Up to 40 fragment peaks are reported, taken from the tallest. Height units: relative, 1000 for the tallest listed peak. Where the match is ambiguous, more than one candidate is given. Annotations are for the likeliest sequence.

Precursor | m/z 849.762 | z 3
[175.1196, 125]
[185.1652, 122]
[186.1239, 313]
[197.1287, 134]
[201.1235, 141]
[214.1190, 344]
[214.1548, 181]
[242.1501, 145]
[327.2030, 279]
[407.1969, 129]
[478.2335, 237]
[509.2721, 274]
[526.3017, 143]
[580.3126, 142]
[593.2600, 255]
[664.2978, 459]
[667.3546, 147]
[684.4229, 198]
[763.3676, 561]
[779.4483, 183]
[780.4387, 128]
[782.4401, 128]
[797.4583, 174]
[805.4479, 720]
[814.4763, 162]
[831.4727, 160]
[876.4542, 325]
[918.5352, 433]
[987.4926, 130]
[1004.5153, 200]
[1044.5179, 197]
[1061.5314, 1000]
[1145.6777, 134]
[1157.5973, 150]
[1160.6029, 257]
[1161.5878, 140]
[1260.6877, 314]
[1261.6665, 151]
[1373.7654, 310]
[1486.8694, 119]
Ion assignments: 407.1969 y3, 478.2335 y4, 593.2600 y5, 664.2978 y6, 763.3676 y7, 876.4542 y8, 1004.5153 y9, 1061.5314 y10, 1160.6029 y11, 1261.6665 y12, 242.1501 b2, 526.3017 b5, 797.4583 b8, 1157.5973 b12, 987.4926 y9-NH3, 1044.5179 y10-NH3, 509.2721 b5-NH3, 580.3126 b6-NH3, 779.4483 b8-H2O, 780.4387 b8-NH3, 214.1548 a2, 186.1239 internal NV-CO, 201.1235 internal SI, 214.1190 internal NV
Match: QIANVASISASDETVGQLVADAMEK
ID confidence: firm, 99%
Alternative assignments: none close
Modifications: none
Chemical formula: C106H179N29O41S
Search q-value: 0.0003
Order not fixed by the main ion series: Q1-I2, A3-V5, A6-I8, S9-D12, M23-K25

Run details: The protease used was trypsin.